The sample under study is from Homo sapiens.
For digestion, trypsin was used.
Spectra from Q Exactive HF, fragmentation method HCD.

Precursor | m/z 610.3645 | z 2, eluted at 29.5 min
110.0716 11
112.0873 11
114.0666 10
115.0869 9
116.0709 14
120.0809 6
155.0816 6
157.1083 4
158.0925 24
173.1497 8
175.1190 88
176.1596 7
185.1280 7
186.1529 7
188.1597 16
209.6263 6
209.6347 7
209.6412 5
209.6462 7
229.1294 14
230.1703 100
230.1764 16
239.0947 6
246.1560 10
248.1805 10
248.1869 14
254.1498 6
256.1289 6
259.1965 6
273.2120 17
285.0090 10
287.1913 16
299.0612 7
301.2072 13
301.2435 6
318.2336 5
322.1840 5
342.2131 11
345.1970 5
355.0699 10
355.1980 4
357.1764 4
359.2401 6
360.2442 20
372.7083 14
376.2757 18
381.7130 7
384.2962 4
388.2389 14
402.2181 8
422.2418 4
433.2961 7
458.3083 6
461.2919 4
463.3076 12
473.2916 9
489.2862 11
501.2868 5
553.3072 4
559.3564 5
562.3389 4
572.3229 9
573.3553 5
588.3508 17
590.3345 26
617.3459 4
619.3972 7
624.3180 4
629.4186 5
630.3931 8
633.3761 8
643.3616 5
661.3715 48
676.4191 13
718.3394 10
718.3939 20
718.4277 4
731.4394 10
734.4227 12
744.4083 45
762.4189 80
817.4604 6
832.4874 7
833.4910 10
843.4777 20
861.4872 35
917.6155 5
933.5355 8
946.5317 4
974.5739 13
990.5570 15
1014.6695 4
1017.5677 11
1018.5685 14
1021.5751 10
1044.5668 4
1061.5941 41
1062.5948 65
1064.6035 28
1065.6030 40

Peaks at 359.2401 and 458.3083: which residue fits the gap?
The gap amounts to 99.0682; the matching residue is valine (V) at residue mass 99.0684.

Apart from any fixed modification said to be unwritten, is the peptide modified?
Yes. Modification(s): a TMT 6/10/11-plex tag on the N-terminus.

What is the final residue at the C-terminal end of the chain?
Arginine (R).

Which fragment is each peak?
y1 = 175.12, y2 = 246.16, y3 = 359.24, y4 = 458.31, y5 = 559.36, y6 = 630.39, y7 = 731.44, y8 = 832.49, y9 = 933.54, b1 = 287.19, b2 = 388.24, b3 = 489.29, b4 = 590.33, b5 = 661.37, b6 = 762.42, b7 = 861.49, b8 = 974.57, y1-H2O = 157.11, y1-NH3 = 158.09, y2-NH3 = 229.13, y3-NH3 = 342.21, b4-H2O = 572.32, b5-H2O = 643.36, b6-H2O = 744.41, b7-H2O = 843.48, a1 = 259.20, a2 = 360.24, a3 = 461.29, a4 = 562.34, a5 = 633.38, a6 = 734.42, a7 = 833.49, immonium R-NH3 = 112.09, whole tag = 230.17

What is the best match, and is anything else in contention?
(tmt)-GTTTATVLAR, very high

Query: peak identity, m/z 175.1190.
Ion y1 is the peak at m/z 175.1190: the last residue (R), charge 1+.